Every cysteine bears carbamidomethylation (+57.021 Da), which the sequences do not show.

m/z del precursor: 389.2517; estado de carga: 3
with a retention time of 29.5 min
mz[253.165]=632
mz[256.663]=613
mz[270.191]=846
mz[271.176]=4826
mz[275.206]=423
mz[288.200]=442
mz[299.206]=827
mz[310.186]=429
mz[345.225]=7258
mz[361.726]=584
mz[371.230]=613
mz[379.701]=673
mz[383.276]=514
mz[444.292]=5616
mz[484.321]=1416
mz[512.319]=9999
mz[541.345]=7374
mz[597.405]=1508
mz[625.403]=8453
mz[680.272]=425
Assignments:
  253.165 b2-NH3
  256.663 b4++
  270.191 b2
  271.176 y5++
  288.200 y2
  345.225 y3
  383.276 b3
  444.292 y4
  484.321 a4
  512.319 b4
  541.345 y5
  597.405 a5
  625.403 b5
Proposed sequence: LRIELPVGLR
Confidence: 99%
Formula: C53H96N16O13
Observed mass: 1164.733 Da

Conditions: Origin (species): Myxococcus xanthus. Recorded for this sample: material: cells; treatment: biotin 100 µM and cephalexin 35 µg/ml; time: 4 h; medium: 1% CTT liquid medium; extract: streptavidin enrichment of biotinylated proteins, on-bead tryptic digest. Proteolytic enzyme: trypsin. Fragment spectra were generated by HCD and measured on Orbitrap Exploris 480.